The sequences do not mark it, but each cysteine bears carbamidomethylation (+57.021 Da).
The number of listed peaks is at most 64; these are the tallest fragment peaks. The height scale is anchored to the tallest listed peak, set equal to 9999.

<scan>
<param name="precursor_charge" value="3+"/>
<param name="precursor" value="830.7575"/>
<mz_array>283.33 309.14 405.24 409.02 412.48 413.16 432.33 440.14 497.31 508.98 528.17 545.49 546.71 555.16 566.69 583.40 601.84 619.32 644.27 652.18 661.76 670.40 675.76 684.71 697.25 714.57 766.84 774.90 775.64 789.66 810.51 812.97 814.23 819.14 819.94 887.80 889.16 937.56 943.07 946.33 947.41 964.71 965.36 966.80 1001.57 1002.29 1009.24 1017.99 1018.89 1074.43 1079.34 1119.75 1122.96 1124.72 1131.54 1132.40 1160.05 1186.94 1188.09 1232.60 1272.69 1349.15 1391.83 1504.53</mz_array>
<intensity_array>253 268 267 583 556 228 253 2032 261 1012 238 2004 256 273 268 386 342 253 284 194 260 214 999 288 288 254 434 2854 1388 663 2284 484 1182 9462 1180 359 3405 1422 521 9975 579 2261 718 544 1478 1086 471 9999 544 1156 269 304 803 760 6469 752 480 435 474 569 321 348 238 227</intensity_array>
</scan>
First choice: QTNLE[Methyl]NLDQAFSVAERDLGVTR
Probability: 90%
Modifications: methylation on E5
Calculated mass: 2489.2510 Da
Precursor error: -0.1 ppm
Matched intensity: 57%
Bond coverage: 11 of 21
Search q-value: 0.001
Taxon: Homo sapiens
Precursor neutral mass: 2489.251 Da
Assignments: 432.33: y4, 440.14: b4-NH3, 508.98: y9++, 545.49: y5, 601.84: y11++, 675.76: y12++, 697.25: b6-NH3, 774.90: y14++, 810.51: b7-NH3, 889.16: y16++, 946.33: y17++, 964.71: b17-H2O++, 1017.99: y18++, 1074.43: y19++, 1131.54: y20++

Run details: This sample is of Homo sapiens origin. Recorded for this sample: strain: MCF-7; material: cells; extract: immunoprecipitate, in-gel trypsin digest. Digested with trypsin. Expect fragment mass errors of up to 0.5 m/z.